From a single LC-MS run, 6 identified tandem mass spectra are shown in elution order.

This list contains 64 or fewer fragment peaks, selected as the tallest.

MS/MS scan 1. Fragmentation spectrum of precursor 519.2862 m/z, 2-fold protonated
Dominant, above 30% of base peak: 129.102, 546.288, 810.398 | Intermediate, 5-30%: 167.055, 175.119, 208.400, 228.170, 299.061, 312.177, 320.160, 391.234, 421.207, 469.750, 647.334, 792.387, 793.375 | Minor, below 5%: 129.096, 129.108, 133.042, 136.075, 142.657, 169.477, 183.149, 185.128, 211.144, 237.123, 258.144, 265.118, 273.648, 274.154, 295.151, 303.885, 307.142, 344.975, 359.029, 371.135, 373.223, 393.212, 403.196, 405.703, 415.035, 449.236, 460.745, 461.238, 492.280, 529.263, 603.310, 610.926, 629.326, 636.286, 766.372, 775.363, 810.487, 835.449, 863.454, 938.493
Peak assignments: y1 (175.119), y2 (312.177), y3 (449.236), y4 (546.288), y4++ (273.648), y5 (647.334), y6 (810.398), y6++ (405.703), y7 (938.493), y7++ (469.750), b2 (228.170), b3 (391.234), b4 (492.280), b7 (863.454), y2-NH3 (295.151), y4-NH3 (529.263), y5-H2O (629.326), y6-H2O (792.387), y6-NH3 (793.375), y7-H2O++ (460.745), y7-NH3++ (461.238), b2-NH3 (211.144), b3-H2O (373.223), int. YT-CO (237.123), int. YT (265.118), int. KYT (393.212), immonium Y (136.075)
Best hit: VKYTPHHR
Posterior probability: 99%
Precursor mass error: +1.2 ppm
Intensity explained: 59%
From protein: Glutamine--tRNA ligase (QARS1, P47897)

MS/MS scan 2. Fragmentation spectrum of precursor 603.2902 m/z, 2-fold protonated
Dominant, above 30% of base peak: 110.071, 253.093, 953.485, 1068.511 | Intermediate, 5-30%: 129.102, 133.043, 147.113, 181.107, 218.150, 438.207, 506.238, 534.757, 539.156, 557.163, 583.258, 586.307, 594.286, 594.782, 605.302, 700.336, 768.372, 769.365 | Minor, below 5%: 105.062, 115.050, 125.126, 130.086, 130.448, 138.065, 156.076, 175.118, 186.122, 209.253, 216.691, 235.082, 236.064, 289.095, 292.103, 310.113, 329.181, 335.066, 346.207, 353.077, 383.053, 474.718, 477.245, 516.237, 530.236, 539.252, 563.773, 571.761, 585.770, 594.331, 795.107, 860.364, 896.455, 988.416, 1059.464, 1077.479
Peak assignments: y1 (147.113), y2 (218.150), y3 (346.207), y4 (506.238), y5 (605.302), y6 (768.372), y7 (896.455), y8 (953.485), y8++ (477.245), y9 (1068.511), y9++ (534.757), b2 (253.093), b3 (310.113), b4 (438.207), b6 (700.336), b7 (860.364), b8 (988.416), b9 (1059.464), b9++ (530.236), y1-H2O (129.102), y1-NH3 (130.086), y3-NH3 (329.181), b2-H2O (235.082), b3-H2O (292.103), b5-H2O (583.258), prec-H2O++ (594.286), prec-NH3++ (594.782), int. GK (186.122), int. C[Carbamidomethyl]Q (289.095), immonium H (110.071), immonium C(cam) (133.043)
Best hit: HDGKYVC[Carbamidomethyl]QAK
Posterior probability: 99%
Precursor mass error: -0.0 ppm
Intensity explained: 79%
From protein: Titin (TTN, Q8WZ42)

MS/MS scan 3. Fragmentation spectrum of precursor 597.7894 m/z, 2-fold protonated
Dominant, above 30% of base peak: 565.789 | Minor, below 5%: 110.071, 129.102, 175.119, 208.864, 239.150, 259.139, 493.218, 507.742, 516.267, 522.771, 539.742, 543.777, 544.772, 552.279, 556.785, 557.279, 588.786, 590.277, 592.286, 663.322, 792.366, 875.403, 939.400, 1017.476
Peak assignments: y1 (175.119), y4 (493.218), y5 (592.286), y6 (663.322), y7 (792.366), y8 (939.400), y2-NH3 (259.139), y8-CH4SO (875.403), y9-NH3++ (539.742), b2-NH3 (239.150), prec-CH4SO++ (565.789), prec-H2O++ (588.786)
Best hit: VRM[Oxidation]EAVGC[Carbamidomethyl]TR
Posterior probability: 90%
Precursor mass error: -0.2 ppm
Intensity explained: 87%
From protein: Obscurin (OBSCN, Q5VST9)

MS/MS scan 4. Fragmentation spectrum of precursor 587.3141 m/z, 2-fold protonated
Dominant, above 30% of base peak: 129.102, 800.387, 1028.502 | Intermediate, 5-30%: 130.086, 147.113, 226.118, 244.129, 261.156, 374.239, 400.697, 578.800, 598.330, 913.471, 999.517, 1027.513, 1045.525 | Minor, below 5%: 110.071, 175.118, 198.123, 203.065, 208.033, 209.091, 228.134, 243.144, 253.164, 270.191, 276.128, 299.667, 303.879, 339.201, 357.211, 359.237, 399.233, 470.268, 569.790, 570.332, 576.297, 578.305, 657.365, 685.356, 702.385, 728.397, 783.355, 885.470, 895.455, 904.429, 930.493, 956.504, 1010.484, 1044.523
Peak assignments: y1 (147.113), y2 (261.156), y3 (374.239), y5 (576.297), y8 (904.429), b2 (270.191), b3 (399.233), b4 (470.268), b5 (598.330), b5++ (299.667), b6 (685.356), b7 (800.387), b7++ (400.697), b8 (913.471), b9 (1027.513), y1-H2O (129.102), y1-NH3 (130.086), y2-H2O (243.144), y2-NH3 (244.129), y3-NH3 (357.211), b2-NH3 (253.164), b7-NH3 (783.355), b8-H2O (895.455), b9-NH3 (1010.484), a5 (570.332), a6 (657.365), a8 (885.470), a9 (999.517), prec-H2O++ (578.305), prec-NH3++ (578.800), int. SD (203.065), int. LN (228.134)
Best hit: LREAQSDLNK
Posterior probability: 99%
Precursor mass error: -1.1 ppm
Intensity explained: 81%
From protein: E3 ubiquitin-protein ligase BRE1A (RNF20, Q5VTR2)

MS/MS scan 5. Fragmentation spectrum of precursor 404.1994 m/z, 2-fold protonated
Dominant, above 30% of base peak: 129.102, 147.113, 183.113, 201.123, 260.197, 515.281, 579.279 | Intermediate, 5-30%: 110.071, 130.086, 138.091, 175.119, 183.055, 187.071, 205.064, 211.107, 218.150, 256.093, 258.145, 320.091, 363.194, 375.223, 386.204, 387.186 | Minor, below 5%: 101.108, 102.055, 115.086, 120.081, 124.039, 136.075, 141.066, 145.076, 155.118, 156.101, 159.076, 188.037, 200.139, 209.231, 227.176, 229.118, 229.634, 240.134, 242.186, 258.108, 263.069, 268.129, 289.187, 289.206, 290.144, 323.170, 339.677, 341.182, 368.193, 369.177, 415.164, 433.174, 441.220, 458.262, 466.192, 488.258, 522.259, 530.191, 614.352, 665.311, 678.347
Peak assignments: y1 (147.113), y2 (260.197), y3 (375.223), y4 (522.259), y5 (579.279), y5++ (290.144), y6 (678.347), y6++ (339.677), b2 (229.118), b4 (433.174), y1-H2O (129.102), y1-NH3 (130.086), y2-H2O (242.186), y4-CH4SO (458.262), y5-CH4SO (515.281), y6-CH4SO (614.352), b2-H2O (211.107), b3-H2O (268.129), b4-CH4SO (369.177), b4-H2O (415.164), b5-H2O (530.191), a1 (102.055), a2 (201.123), a3 (258.145), int. GM[Oxidation] (205.064), int. M[Oxidation]D (263.069), int. GM[Oxidation]D (320.091), immonium K (101.108)
Best hit: EVGM[Oxidation]DLK
Posterior probability: 99%
Precursor mass error: -0.2 ppm
Intensity explained: 62%
From protein: Hydroxyacid-oxoacid transhydrogenase, mitochondrial (ADHFE1, Q8IWW8)

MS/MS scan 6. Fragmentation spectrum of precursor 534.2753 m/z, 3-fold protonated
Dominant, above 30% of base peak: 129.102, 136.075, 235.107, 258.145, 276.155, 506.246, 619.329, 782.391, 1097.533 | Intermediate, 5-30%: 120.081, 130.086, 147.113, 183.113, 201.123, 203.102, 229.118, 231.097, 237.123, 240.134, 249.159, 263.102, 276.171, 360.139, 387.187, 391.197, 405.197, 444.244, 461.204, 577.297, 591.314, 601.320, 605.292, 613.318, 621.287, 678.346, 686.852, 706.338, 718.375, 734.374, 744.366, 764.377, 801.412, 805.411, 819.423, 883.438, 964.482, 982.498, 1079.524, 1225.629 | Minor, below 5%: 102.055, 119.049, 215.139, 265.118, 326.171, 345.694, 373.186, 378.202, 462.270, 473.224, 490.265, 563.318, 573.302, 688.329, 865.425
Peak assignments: y1 (147.113), y2 (276.155), y3 (405.197), y3++ (203.102), y4 (506.246), y5 (619.329), y6 (782.391), y7 (883.438), y9 (1097.533), y10 (1225.629), y10++ (613.318), y11++ (686.852), y12++ (744.366), b2 (229.118), b6 (718.375), b7 (819.423), y1-H2O (129.102), y1-NH3 (130.086), y2-H2O (258.145), y3-H2O (387.187), y5-H2O (601.320), y6-H2O (764.377), y7-H2O (865.425), y9-H2O (1079.524), b7-H2O (801.412), b8-H2O (964.482), a2 (201.123), int. LT (215.139), int. TE (231.097), int. DF-CO (235.107), int. TY-CO (237.123), int. DF (263.102), int. TY (265.118), int. FK (276.171), int. TEE (360.139), int. TYL (378.202), int. DFK (391.197), int. KDVT (444.244), int. LTEE (473.224), int. FKDV (490.265), immonium E (102.055), immonium F (120.081), immonium Y (136.075)
Best hit: IDFKDVTYLTEEK
Posterior probability: 99%
Precursor mass error: +0.5 ppm
Intensity explained: 85%
From protein: Ubiquitin-protein ligase E3A (UBE3A, Q05086)

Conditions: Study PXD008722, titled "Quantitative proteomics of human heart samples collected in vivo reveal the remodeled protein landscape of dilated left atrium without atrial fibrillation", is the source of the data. This sample is of Homo sapiens origin. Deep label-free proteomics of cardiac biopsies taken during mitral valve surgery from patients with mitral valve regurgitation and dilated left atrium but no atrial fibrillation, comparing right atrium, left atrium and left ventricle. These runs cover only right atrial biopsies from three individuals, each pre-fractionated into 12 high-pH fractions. Proteins were proteolysed with trypsin. The measurements used Q Exactive as the mass spectrometer and HCD for fragmentation.